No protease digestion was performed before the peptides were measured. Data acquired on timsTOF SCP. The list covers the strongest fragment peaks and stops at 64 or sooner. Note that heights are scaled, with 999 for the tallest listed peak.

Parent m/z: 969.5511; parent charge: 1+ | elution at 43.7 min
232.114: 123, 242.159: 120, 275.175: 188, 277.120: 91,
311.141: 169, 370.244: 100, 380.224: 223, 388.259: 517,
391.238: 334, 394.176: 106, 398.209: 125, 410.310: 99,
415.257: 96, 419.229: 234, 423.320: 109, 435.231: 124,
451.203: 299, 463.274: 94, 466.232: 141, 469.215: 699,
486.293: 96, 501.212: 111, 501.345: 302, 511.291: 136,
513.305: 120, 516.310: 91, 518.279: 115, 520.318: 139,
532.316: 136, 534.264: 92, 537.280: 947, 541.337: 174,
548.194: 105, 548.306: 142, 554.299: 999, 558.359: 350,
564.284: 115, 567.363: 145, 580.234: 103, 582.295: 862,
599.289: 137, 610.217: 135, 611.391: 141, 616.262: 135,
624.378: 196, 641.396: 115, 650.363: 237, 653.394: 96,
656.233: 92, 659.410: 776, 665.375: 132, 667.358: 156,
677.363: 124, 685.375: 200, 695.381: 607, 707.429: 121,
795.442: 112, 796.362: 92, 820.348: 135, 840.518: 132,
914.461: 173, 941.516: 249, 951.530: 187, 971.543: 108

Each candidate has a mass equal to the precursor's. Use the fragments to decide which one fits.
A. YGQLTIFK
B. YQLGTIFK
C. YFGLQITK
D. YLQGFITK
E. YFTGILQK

E, i.e. YFTGILQK.

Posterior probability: 99%
Peaks accounted for:
ion	m/z
y2	275.175
b2	311.141
y3-H2O	370.244
y3	388.259
int. FTGI	419.229
b4-H2O	451.203
b4	469.215
y4	501.345
y5-NH3	541.337
a5	554.299
y5	558.359
b5-H2O	564.284
b5	582.295
y6-H2O	641.396
y6	659.410
b6-H2O	677.363
b6	695.381
prec-H2O	951.530